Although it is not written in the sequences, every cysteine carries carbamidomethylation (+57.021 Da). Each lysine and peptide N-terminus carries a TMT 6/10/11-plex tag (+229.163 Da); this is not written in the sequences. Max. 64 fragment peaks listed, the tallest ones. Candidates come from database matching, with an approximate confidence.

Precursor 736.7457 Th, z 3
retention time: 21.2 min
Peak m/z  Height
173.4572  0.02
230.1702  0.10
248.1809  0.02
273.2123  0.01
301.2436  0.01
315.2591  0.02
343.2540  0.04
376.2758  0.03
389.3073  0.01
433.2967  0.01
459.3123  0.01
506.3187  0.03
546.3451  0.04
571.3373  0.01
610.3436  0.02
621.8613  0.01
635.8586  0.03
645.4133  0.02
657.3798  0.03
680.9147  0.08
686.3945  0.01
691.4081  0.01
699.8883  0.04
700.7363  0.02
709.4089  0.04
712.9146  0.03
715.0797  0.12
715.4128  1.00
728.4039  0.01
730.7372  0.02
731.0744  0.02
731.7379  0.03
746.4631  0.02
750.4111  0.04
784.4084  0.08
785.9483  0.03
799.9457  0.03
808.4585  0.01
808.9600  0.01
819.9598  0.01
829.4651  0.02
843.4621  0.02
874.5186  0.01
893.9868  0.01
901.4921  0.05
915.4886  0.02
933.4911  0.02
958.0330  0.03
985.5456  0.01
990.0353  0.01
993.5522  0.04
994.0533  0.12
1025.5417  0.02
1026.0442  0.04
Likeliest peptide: LYYDKEQTVSM(+15.99)K
Chance of being right: 99%
Also possible: none close
PTMs: oxidation on M11 | Calculated mass: 2207.2116 Da | Precursor error: +1.6 ppm | Backbone bonds with an ion: 10 of 11 | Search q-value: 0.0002 | Protein match: Carbonic anhydrase 4 (CA4, P22748) | Protein positions: 256-267
Annotation: precursor-CH4SO³⁺ 715.4128, tag ion 230.1702, b4 784.4084, y8-CH4SO²⁺ 680.9147, y11-CH4SO²⁺ 901.4921, b8²⁺ 750.4111, b1 343.2540, y3-CH4SO 546.3451, b7²⁺ 699.8883, y4 709.4089, b9²⁺ 799.9457, b6²⁺ 635.8586, y1 376.2758, y8²⁺ 712.9146, b2 506.3187, precursor-NH3³⁺ 731.0744, y5-CH4SO 746.4631, a1 315.2591, y3 610.3436, y4-CH4SO 645.4133, y11²⁺ 933.4911, b10²⁺ 843.4621, precursor-H2O³⁺ 730.7372, y6-CH4SO 874.5186, y2-CH4SO 459.3123, y4-H2O 691.4081, b5²⁺ 571.3373

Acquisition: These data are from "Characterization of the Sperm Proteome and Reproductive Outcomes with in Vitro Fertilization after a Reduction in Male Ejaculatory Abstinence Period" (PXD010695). Species of origin: Homo sapiens. Experimental condition: material: sperm from semen; clinical group: normal. Proteins were subjected to digestion with trypsin. Spectra were acquired by HCD fragmentation; the instrument was Orbitrap Fusion.